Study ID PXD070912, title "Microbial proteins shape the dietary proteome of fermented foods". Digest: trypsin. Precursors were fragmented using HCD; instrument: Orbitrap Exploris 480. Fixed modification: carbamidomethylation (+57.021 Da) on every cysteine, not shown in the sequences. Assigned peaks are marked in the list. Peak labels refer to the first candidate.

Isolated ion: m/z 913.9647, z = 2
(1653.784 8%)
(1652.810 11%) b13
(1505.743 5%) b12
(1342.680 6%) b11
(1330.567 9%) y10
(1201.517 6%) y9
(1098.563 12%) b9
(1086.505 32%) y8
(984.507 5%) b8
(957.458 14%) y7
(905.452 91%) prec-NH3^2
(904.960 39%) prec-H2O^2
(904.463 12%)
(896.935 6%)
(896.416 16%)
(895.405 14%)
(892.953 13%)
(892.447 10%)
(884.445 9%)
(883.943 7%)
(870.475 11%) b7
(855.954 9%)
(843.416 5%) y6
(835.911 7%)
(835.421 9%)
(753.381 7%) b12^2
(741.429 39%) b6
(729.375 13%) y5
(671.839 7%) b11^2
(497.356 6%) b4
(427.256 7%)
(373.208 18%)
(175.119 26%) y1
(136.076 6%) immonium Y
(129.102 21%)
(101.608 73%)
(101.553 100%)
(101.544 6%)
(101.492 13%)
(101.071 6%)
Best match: LKVREDENNPFYFR
Estimated probability: 99%
Theoretical neutral mass: 1825.9111 Da
Precursor mass error: +2.0 ppm
Share of listed intensity explained: 49%
Backbone bonds with an ion: 9 of 13
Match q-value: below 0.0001